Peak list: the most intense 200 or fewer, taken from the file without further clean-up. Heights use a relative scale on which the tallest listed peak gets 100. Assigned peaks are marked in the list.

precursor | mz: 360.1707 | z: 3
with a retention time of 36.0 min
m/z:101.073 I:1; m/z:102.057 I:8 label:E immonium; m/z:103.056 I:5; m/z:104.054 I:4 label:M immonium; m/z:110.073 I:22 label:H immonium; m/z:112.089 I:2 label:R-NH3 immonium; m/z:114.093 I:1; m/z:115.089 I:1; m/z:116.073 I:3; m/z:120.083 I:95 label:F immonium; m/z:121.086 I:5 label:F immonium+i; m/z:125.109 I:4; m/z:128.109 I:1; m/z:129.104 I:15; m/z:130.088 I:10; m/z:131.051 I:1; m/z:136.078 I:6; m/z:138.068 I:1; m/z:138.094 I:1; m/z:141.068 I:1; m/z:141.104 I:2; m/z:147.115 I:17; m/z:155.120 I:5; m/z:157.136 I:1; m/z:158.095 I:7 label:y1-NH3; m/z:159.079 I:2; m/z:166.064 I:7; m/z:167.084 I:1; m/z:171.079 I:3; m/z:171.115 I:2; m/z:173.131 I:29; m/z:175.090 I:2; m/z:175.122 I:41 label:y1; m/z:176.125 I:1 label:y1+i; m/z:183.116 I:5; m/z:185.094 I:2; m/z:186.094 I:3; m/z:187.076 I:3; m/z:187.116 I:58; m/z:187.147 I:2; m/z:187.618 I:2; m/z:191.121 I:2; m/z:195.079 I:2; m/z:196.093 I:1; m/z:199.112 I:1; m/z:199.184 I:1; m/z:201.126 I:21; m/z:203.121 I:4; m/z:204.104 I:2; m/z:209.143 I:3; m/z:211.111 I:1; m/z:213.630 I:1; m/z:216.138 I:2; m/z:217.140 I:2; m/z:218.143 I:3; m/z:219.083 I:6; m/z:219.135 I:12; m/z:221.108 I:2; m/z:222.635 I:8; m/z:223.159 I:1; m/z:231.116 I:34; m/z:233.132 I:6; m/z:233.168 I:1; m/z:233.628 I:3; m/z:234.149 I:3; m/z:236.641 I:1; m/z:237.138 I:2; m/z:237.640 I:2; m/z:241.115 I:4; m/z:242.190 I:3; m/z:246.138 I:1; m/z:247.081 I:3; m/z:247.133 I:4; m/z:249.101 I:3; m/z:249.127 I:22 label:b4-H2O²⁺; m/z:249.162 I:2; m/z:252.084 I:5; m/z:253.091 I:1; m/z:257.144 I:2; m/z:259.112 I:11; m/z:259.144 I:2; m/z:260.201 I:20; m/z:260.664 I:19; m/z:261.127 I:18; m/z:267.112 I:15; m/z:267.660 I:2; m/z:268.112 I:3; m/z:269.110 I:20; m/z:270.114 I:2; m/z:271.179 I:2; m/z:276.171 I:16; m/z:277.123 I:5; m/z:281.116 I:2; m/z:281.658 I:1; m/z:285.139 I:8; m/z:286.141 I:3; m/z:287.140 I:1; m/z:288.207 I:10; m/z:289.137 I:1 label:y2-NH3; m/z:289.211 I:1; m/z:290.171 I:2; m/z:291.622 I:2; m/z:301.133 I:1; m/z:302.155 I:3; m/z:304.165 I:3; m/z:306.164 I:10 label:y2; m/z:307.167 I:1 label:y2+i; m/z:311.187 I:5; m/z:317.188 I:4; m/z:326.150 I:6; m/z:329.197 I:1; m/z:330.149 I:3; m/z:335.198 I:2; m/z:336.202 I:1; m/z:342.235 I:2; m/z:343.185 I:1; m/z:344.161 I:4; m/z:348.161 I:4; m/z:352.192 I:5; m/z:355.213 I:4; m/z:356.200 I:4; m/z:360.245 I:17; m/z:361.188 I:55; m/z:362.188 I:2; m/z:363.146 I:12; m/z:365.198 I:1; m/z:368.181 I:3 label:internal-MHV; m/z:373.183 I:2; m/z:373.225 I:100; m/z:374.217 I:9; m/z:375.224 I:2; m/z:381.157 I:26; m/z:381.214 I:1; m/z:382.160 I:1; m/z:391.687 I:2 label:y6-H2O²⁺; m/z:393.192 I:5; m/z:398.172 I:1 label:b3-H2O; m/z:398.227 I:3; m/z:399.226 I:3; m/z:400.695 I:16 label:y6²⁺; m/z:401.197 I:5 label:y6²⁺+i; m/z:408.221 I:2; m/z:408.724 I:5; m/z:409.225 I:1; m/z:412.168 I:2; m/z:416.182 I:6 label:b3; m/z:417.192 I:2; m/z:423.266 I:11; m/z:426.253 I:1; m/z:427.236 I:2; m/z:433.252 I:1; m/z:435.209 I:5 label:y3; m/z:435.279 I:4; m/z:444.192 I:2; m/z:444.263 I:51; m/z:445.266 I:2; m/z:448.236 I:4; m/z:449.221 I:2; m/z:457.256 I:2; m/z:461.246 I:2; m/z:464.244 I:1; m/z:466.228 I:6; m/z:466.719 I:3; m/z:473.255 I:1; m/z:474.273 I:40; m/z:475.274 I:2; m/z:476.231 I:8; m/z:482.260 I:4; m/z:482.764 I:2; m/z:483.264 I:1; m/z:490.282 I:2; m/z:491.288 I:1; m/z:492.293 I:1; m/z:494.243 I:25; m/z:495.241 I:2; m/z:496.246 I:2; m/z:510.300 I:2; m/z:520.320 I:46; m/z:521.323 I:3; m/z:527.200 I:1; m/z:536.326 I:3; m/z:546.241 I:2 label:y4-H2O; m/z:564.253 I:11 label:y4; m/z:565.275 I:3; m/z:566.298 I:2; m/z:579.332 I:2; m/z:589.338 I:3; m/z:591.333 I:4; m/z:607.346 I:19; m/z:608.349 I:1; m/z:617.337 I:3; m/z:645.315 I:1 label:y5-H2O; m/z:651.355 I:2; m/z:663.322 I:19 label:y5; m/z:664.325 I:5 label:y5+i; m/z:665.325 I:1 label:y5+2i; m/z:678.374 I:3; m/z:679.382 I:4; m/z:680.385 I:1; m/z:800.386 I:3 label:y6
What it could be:
  FMHVEEMR (prob. 0.99)
Modifications: none | Elemental formula: C46H71N13O13S2 | Monoisotopic mass: 1077.4736 Da | Mass error: +15.5 ppm | Intensity explained: 21% | Organism: Brochothrix thermosphacta | Measured neutral mass: 1077.490 Da | Stretches of unproven order: F1-M2

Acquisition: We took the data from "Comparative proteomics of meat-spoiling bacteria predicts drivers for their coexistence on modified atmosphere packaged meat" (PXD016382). The peptides result from digestion with trypsin. Instrument = Q Exactive HF-X; fragmentation = HCD.